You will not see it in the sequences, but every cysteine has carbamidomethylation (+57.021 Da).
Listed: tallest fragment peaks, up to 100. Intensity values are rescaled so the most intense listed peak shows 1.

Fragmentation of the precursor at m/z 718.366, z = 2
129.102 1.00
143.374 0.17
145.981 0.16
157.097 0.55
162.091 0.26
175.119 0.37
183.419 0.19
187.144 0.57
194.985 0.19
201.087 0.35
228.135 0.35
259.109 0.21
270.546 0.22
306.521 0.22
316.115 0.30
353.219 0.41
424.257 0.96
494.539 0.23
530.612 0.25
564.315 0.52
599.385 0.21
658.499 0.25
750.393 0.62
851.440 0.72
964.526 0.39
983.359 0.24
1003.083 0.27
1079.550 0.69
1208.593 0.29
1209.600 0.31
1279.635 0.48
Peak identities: 175.119 is y1; 564.315 is y4; 750.393 is y5; 851.440 is y6; 964.526 is y7; 1079.550 is y8; 1208.593 is y9; 1279.635 is y10; 157.097 is b2; 228.135 is b3; 129.102 is a2; 201.087 is int AE; 316.115 is int AED; 1209.600 is y9 isotope
Ranking:
  GVAEDLTWEIFR | high, 99%
Mods: none
Formula: C66H98N16O20
Calculated mass: 1434.7143 Da
Matched intensity: 58%
Bond coverage: 8 of 11
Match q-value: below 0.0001
Order not fixed by the main ion series: G1-V2, E9-F11

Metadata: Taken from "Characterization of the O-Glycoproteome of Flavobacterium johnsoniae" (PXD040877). The sample was obtained from Flavobacterium johnsoniae UW101. Recorded for this sample: strain: UW101; extract: SDS-PAGE gel bands, trypsin digest. The proteins were cleaved with trypsin. Which instrument? Orbitrap Fusion Lumos.